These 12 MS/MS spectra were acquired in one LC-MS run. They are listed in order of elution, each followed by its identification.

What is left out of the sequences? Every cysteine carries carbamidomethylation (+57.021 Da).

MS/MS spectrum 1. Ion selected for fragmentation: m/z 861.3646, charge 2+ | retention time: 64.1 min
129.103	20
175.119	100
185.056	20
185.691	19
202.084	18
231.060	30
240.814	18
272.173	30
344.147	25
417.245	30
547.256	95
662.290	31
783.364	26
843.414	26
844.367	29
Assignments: y1 +R = 175.119, y7 = 547.256, y8 +D = 662.290, b2 +DD = 231.060, b3 +L = 344.147, y10-H2O = 844.367, int. GGS = 202.084
First choice: DDLSSLNDEADGGGGGSR, probability 0.90
Modified residues: none

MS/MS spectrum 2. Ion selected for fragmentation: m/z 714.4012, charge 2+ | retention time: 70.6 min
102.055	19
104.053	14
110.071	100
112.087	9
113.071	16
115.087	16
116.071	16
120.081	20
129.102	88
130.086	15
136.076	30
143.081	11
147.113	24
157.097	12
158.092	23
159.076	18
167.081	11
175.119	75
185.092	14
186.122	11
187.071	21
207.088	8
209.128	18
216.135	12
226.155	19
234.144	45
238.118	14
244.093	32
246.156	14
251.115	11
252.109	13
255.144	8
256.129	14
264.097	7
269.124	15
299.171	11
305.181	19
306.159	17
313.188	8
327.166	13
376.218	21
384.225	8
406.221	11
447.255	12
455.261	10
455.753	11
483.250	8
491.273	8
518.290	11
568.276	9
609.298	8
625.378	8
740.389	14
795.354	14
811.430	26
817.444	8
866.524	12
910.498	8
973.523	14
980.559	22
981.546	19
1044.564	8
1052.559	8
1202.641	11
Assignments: y1 +K = 147.113, y2 +S = 234.144, y3 +A = 305.181, y4 +A = 376.218, y5 +A = 447.255, y6 +A = 518.290, y9 +EAV = 817.444, y11 +GV = 973.523, y12 +A = 1044.564, y14 +SA = 1202.641, b2 +KP = 226.155, b3 +S = 313.188, b4 +A = 384.225, b5 +A = 455.261, b8 +GVE = 740.389, b9 +A = 811.430, b9++ = 406.221, b10 +V = 910.498, b10++ = 455.753, b11 +A = 981.546, b11++ = 491.273, b12 +A = 1052.559, y1-H2O = 129.102, y1-NH3 = 130.086, y2-H2O = 216.135, b2-NH3 = 209.128, int. PSA-H2O = 238.118, int. PSA = 256.129, int. AAGV = 299.171, int. PSAA = 327.166, imm. E = 102.055
First choice: KPSAAGVEAVAAAASK, probability 0.99
Modified residues: none

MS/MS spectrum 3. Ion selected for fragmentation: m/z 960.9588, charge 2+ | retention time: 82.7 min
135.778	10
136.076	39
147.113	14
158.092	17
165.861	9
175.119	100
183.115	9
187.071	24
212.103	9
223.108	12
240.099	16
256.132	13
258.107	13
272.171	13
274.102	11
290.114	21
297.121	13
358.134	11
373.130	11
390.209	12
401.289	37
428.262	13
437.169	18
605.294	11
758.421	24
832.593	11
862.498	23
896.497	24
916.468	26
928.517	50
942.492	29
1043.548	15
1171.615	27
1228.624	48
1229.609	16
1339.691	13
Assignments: y1 +R = 175.119, y3 +IL = 401.289, y6 +NQD = 758.421, y8 +AV = 928.517, y9 +D = 1043.548, y11 +GA = 1171.615, y12 +G = 1228.624, b4 = 437.169, y1-NH3 = 158.092, b3-H2O = 290.114, a2 = 223.108, int. GE = 187.071, int. EQ-H2O = 240.099, int. EQ = 258.107, int. SGE = 274.102, int. NQD = 358.134, imm. Y = 136.076
First choice: YSGEQQGGADAVNQDILR, probability 0.90
Modified residues: none

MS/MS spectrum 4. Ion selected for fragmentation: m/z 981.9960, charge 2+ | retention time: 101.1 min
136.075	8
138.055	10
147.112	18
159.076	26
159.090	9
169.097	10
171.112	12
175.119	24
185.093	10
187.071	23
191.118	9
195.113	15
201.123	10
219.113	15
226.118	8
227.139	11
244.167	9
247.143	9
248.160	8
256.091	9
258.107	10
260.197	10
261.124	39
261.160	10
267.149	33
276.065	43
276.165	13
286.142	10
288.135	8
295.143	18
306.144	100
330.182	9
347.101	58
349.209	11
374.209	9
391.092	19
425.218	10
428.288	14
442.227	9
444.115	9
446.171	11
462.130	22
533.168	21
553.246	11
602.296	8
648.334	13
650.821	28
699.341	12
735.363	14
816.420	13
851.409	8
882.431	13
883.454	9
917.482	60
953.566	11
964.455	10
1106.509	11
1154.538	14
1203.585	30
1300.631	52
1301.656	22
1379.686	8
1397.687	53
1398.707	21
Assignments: y1 +K = 147.112, y10 = 1203.585, y10++ = 602.296, y11 +P = 1300.631, y11++ = 650.821, y12 +P = 1397.687, y12++ = 699.341, b2 +SA = 159.076, b3 +F = 306.144, y12-H2O = 1379.686, b3-H2O = 288.135
First choice: SAFFLPPPTEQNEETKK, probability 0.90
Modified residues: none

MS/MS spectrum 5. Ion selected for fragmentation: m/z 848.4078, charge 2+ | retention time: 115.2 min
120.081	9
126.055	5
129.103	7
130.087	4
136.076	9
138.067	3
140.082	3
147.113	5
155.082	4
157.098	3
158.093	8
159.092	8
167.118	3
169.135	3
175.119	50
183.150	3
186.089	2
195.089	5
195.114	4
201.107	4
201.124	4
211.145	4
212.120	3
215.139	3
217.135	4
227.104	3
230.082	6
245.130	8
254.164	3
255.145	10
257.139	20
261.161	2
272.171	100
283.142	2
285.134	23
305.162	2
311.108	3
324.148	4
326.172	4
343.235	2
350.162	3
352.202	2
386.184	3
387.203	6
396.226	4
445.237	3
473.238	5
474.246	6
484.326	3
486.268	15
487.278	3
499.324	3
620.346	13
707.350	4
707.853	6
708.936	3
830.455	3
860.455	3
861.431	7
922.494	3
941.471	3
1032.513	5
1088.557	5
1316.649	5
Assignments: y1 +R = 175.119, y3 +PD = 387.203, y4 +V = 486.268, y9 = 941.471, y10 +F = 1088.557, y12 +PM = 1316.649, y13++ +P = 707.350, b3 +GGA = 186.089, b4 +P = 283.142, a3 = 158.093, a4 = 255.145, imm. F = 120.081, y13++ iso1 = 707.853
First choice: GGAPPPMFSGPVDVPDR, probability 0.95
Modified residues: none

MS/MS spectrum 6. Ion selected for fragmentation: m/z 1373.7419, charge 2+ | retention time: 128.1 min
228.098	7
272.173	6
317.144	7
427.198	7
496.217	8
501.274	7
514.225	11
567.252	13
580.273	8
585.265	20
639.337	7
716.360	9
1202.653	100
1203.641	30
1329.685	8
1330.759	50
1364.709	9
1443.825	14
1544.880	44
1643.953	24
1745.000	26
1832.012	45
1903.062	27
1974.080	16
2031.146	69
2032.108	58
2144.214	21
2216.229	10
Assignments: y2 +PR = 272.173, y5 +ATG = 501.274, y12 = 1202.653, y13 +K = 1330.759, y14 +I = 1443.825, y15 +T = 1544.880, y16 +V = 1643.953, y17 +T = 1745.000, y18 +S = 1832.012, y19 +A = 1903.062, y20 +A = 1974.080, y21 +G = 2031.146, y22 +I = 2144.214, b9 = 716.360, b7-H2O = 514.225, b8-H2O = 585.265, int. ASGT = 317.144
First choice: AGSASGTAIGAASTVTIKPTFVSAVATGPR, probability 0.90
Modified residues: none

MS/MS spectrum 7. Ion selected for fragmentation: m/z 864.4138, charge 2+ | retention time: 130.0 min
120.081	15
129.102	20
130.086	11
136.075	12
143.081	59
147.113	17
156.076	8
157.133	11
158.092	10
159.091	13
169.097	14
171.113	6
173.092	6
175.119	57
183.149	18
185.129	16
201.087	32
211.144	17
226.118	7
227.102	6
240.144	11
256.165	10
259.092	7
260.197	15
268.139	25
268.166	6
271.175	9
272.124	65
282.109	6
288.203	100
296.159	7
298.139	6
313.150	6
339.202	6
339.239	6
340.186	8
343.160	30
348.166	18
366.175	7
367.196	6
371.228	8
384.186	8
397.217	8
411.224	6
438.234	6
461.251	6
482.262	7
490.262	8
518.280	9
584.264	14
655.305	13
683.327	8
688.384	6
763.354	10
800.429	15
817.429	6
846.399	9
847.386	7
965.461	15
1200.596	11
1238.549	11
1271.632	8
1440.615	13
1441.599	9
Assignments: y1 +R = 175.119, y2 +I = 288.203, y4 +SD = 490.262, y7 +SAD = 763.354, b2 +[-17.0265]-QR = 268.139, b7 = 965.461, b10 +SAD = 1238.549, b12 +SD = 1440.615, y1-NH3 = 158.092, y2-NH3 = 271.175, b3-NH3 = 348.166, b4-NH3 = 461.251, a2 = 240.144, imm. W = 159.091
First choice: [-17.0265]-QRPLWWDSADSDIR, probability 0.90
Modified residues: cyclisation to pyroglutamate on the N-terminus

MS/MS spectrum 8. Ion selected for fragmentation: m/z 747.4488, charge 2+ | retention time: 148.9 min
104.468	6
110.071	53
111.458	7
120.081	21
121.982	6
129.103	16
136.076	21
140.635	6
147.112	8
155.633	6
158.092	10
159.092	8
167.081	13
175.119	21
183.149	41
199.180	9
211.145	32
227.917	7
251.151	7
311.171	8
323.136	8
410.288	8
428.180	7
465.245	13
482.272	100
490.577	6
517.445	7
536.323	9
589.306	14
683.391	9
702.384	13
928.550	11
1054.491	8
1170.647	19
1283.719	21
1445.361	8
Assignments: y1 +R = 175.119, y7 = 589.306, y8 +L = 702.384, y10 +LL = 928.550, y13 +GNA = 1170.647, y14 +L = 1283.719, b2 +LP = 211.145, y1-NH3 = 158.092, a2 = 183.149
First choice: LPLGNALLLGVGGSGR, probability 0.90
Modified residues: none

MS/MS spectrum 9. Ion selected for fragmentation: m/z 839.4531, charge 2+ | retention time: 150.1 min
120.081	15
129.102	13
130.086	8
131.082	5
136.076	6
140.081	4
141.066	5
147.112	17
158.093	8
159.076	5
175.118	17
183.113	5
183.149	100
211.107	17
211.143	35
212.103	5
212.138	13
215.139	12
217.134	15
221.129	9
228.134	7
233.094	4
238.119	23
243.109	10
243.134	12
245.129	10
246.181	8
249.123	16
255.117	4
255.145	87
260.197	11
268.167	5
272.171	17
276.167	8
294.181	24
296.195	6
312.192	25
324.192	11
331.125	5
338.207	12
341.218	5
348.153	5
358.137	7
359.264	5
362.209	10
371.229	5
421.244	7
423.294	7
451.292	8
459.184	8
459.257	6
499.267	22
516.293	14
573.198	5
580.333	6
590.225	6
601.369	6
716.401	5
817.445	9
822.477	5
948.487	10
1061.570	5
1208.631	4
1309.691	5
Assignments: y1 +K = 147.112, y2 +V = 246.181, y3 +I = 359.264, y5 +NQ = 601.369, y6 +D = 716.401, y7 +T = 817.445, y8 +M = 948.487, y9 +L = 1061.570, y10 +F = 1208.631, y11 +T = 1309.691, b2 +GT = 159.076, y1-H2O = 129.102, y1-NH3 = 130.086, b2-H2O = 141.066, b3-H2O = 238.119, a2 = 131.082, a3 = 228.134, imm. F = 120.081
First choice: GTPITFLMTDNQIVK, probability 0.99
Modified residues: none

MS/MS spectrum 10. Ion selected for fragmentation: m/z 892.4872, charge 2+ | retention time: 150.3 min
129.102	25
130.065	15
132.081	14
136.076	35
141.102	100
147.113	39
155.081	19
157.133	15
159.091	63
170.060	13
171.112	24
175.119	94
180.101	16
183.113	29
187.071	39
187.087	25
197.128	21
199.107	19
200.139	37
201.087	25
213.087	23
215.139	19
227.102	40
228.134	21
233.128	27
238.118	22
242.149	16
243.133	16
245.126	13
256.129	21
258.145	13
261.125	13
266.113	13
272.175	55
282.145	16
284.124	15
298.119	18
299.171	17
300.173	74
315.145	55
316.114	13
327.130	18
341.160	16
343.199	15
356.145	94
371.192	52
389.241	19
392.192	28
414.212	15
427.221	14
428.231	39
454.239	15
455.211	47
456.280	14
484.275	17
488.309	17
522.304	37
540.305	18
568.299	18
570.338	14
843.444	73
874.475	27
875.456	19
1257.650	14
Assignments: y1 +K = 147.113, y3 +LE = 389.241, y4 +V = 488.309, y7 +PEE = 843.444, y11 = 1257.650, b2 +IW = 300.173, b3 +Q = 428.231, y1-H2O = 129.102, y2-H2O = 258.145, a2 = 272.175, int. QVA = 299.171, int. PEE = 356.145, int. WQV = 414.212, int. PEEV = 455.211, int. PEEVL = 568.299, imm. W = 159.091
First choice: IWQVAETLPEEVLEK, probability 0.99
Modified residues: none

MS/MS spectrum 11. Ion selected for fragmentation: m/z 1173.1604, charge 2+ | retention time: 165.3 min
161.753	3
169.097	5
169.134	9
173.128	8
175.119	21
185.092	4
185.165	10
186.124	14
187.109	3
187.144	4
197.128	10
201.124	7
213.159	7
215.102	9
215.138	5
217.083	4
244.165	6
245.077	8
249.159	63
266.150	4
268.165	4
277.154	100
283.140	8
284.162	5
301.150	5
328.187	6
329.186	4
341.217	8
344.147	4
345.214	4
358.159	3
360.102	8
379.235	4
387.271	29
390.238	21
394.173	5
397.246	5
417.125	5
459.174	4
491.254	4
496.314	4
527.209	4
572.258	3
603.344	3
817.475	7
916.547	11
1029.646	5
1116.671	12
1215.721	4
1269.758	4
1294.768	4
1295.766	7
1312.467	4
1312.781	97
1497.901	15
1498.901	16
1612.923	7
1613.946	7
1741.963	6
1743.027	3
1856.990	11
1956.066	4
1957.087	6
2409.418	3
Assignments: y1 +R = 175.119, y3 +VL = 387.271, y5 +TD = 603.344, y7 +TL = 817.475, y8 +V = 916.547, y10 +SI = 1116.671, y11 +V = 1215.721, y12 +P = 1312.781, y14 +GK = 1497.901, y15 +D = 1612.923, y16 +E = 1741.963, y17 +D = 1856.990, y18 +V = 1956.066, b2 +IY = 277.154, b3 +I = 390.238, y12-H2O = 1294.768, y12-NH3 = 1295.766, a2 = 249.159, int. VS-H2O = 169.097, int. PV-CO = 169.134, int. SI-CO = 173.128, int. IV-CO = 185.165, int. GK = 186.124, int. VS = 187.109, int. TL-CO = 187.144, int. PV = 197.128, int. SI = 201.124, int. IV = 213.159, int. VD = 215.102, int. TL = 215.138, int. TD = 217.083, int. DE = 245.077, int. PVS-H2O = 266.150, int. PVS = 284.162, int. DGK = 301.150, int. IVD = 328.187, int. VDE = 344.147, int. DED = 360.102, int. PVSI = 397.246, int. DEDG = 417.125, int. VDED = 459.174, int. PVSIV = 496.314, y14 iso1 = 1498.901
First choice: IYIVDEDGKPVSIVTLTDVLR, probability 0.99
Modified residues: none

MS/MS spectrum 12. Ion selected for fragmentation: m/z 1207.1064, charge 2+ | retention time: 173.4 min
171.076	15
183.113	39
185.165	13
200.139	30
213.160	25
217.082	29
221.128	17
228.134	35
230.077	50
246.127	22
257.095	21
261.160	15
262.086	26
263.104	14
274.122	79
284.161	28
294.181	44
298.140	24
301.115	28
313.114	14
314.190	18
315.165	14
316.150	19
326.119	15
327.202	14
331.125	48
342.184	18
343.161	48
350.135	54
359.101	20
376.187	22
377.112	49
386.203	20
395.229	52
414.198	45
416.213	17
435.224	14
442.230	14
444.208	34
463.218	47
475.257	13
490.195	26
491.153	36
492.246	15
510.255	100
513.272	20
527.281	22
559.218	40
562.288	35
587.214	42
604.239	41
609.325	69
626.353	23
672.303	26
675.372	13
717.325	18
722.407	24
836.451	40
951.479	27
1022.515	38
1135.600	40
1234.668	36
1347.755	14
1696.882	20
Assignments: y2 +FK = 294.181, y3 +T = 395.229, y4 +D = 510.255, y5 +V = 609.325, y6 +L = 722.407, y7 +N = 836.451, y8 +D = 951.479, y9 +A = 1022.515, y10 +L = 1135.600, y11 +V = 1234.668, y12 +I = 1347.755, y15 +SDF = 1696.882, b2 +LC = 274.122, b4 +TD = 490.195, b5 +N = 604.239, b6 +I = 717.325, y4-H2O = 492.246, b5-NH3 = 587.214, a2 = 246.127, int. ISD-H2O = 298.140, int. ADN = 301.115, int. TDN-H2O = 313.114, int. NIS = 315.165, int. ISD = 316.150, int. NLV = 327.202, int. TDN = 331.125, int. DNI = 343.161, int. SDF = 350.135, int. CTD-H2O = 359.101, int. DFI = 376.187, int. CTD = 377.112, int. LADN = 414.198, int. DNLV = 442.230, int. TDNI = 444.208, int. ISDF = 463.218, int. DFIV = 475.257, int. CTDN = 491.153
First choice: LCTDNISDFIVLADNLVDTFK, probability 0.99
Modified residues: only the fixed ones

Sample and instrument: In terms of species, the sample is from Chlamydomonas reinhardtii. Sample details: strain: M32; genotype: wild type; material: isolated cilia. For digestion, trypsin was used. Spectra were acquired by HCD fragmentation; the instrument was Q Exactive HF.